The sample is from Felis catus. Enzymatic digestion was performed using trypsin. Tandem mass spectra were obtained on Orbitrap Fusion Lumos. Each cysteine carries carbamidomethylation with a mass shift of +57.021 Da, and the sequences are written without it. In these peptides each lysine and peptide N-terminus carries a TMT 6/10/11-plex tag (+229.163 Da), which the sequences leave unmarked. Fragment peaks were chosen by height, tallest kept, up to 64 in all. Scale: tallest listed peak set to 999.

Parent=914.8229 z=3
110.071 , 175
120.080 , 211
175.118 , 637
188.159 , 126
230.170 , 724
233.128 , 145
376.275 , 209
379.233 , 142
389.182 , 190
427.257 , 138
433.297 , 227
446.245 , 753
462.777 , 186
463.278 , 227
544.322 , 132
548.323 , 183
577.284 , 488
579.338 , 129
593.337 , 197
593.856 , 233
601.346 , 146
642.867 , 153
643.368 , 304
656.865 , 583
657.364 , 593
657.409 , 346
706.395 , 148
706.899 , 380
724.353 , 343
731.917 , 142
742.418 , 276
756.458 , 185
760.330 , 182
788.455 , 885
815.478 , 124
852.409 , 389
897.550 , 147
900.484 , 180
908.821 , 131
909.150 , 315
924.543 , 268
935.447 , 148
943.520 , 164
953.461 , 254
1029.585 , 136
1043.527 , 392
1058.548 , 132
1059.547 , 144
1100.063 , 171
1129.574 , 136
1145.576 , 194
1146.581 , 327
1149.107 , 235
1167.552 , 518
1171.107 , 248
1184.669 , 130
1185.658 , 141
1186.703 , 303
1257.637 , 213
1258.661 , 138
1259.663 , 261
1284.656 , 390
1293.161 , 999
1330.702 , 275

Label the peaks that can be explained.
175.118 = y1 +R, 544.322 = y5, 657.409 = y6 +L, 1186.703 = y9 +GKD, 593.856 = y9 2+, 731.917 = y11 2+ +FE, 788.455 = y12 2+ +L, 1149.107 = y18 2+, 446.245 = b2 +TD, 577.284 = b3 +M, 724.353 = b4 +F, 852.409 = b5 +Q, 953.461 = b6 +T, 1167.552 = b8 +VD, 1043.527 = b14 2+, 1100.063 = b15 2+ +L, 1171.107 = b17 2+ +AA, 1284.656 = b19 2+ +VQ, 935.447 = b6-H2O, 908.821 = precursor-H2O 3+, 909.150 = precursor-NH3 3+, 120.080 = imm(F), 230.170 = cleaved tag

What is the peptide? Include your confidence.
TDMFQTVDLFEGKDLAAVQR (0.99)
Probable second peptide in the scan: RLEQPAPYQVALSDELQALVDR (3+, m/z 914.17): 756.458 = b4, 924.543 = b6, 943.520 = y8, 1058.548 = y9, 1145.576 = y10, 1258.661 = y11